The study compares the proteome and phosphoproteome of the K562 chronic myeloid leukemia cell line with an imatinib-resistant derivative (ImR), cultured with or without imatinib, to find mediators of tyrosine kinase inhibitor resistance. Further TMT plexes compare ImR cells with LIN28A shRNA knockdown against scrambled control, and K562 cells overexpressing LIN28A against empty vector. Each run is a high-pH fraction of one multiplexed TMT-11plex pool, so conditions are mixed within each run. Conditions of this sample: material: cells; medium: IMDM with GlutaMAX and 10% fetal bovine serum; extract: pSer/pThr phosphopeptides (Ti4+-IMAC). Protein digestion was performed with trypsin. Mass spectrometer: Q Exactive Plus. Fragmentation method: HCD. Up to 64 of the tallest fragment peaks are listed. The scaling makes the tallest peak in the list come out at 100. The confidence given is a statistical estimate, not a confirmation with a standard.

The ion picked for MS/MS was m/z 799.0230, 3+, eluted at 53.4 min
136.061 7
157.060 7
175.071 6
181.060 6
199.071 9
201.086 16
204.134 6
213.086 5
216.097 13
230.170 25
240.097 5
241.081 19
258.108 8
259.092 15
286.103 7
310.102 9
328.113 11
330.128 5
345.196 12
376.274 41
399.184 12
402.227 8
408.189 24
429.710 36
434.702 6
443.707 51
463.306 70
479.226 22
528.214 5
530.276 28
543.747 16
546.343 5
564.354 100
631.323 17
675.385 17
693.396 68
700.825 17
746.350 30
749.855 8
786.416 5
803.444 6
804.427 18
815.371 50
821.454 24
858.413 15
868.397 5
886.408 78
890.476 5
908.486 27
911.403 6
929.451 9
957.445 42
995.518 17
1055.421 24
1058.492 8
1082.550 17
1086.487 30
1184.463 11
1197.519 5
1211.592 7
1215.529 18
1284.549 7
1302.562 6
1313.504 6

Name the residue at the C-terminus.
K (lysine).

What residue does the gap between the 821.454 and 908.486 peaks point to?
Taking the difference yields 87.032, in agreement with serine (S), residue mass 87.032.

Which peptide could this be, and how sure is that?
[TMT6plex]-DGQTDS[Phospho]AAEESSSQETSK[TMT6plex]
Estimated confidence: high

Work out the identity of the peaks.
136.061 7 unassigned
157.060 7 internal-SS-18
175.071 6 internal-SS
181.060 6 unassigned
199.071 9 unassigned
201.086 16 internal-AE
204.134 6 unassigned
213.086 5 unassigned
216.097 13 internal-SQ
230.170 25 tag ion
240.097 5 internal-QE-18
241.081 19 internal-EE-18
258.108 8 internal-QE
259.092 15 internal-EE
286.103 7 unassigned
310.102 9 unassigned
328.113 11 unassigned
330.128 5 internal-AEE
345.196 12 b1
376.274 41 y1
399.184 12 unassigned
402.227 8 y5-18^2
408.189 24 unassigned
429.710 36 unassigned
434.702 6 unassigned
443.707 51 unassigned
463.306 70 y2
479.226 22 unassigned
528.214 5 unassigned
530.276 28 b3
543.747 16 unassigned
546.343 5 y3-18
564.354 100 y3
631.323 17 b4
675.385 17 y4-18
693.396 68 y4
700.825 17 unassigned
746.350 30 b5
749.855 8 unassigned
786.416 5 unassigned
803.444 6 y5-18
804.427 18 y5-17
815.371 50 b6-98
821.454 24 y5
858.413 15 unassigned
868.397 5 unassigned
886.408 78 b7-98
890.476 5 y6-18
908.486 27 y6
911.403 6 unassigned
929.451 9 unassigned
957.445 42 b8-98
995.518 17 y7
1055.421 24 b8
1058.492 8 unassigned
1082.550 17 y8
1086.487 30 b9-98
1184.463 11 b9
1197.519 5 unassigned
1211.592 7 y9
1215.529 18 b10-98
1284.549 7 unassigned
1302.562 6 b11-98
1313.504 6 b10

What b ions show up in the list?
b1, b3, b4, b5, b8, b9 and b10.

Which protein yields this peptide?
Peregrin (BRPF1, P55201), residues 855 to 872.